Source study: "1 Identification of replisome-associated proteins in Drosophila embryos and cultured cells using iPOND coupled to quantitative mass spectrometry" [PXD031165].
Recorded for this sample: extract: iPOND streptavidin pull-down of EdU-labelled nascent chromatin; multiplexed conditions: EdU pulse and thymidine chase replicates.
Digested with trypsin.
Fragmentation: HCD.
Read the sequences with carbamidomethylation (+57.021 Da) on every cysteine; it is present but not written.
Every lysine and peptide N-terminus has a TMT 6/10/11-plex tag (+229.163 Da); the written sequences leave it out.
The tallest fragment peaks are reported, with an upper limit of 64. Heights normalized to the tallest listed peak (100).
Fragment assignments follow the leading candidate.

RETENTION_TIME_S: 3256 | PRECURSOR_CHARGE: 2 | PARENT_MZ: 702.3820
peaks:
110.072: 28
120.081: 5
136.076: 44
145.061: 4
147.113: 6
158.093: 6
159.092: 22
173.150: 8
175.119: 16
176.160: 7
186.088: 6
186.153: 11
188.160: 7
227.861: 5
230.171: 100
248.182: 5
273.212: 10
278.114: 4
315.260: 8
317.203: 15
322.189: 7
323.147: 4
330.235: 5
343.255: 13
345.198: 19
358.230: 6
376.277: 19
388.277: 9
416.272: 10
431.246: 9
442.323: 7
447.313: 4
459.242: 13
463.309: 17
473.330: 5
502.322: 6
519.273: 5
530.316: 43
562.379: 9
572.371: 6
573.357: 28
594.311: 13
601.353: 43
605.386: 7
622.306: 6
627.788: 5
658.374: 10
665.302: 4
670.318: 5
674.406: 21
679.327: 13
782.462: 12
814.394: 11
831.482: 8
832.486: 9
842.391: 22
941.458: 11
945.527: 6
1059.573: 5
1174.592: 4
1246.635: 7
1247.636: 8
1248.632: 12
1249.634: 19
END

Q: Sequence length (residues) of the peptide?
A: A total of 8 residues.

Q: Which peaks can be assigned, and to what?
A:
- 376.277: y1 +K
- 463.309: y2 +S
- 562.379: y3 +V
- 782.462: y5 +GY
- 945.527: y6 +Y
- 1059.573: y7 +N
- 345.198: b1 +D
- 459.242: b2 +N
- 622.306: b3 +Y
- 679.327: b4 +G
- 842.391: b5 +Y
- 941.458: b6 +V
- 317.203: a1
- 431.246: a2
- 594.311: a3
- 814.394: a5
- 136.076: imm(Y)
- 230.171: tag ion

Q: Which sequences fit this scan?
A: {"DNYGYVSK": "firm, 99%"}

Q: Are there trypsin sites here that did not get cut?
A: No, none.

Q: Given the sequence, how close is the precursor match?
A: With a calculated m/z of 702.3822, the error comes to -0.3 ppm.

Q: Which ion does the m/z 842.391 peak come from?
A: Peak m/z 842.391 -> b5: the first 5 residues (DNYGY), charge 1+.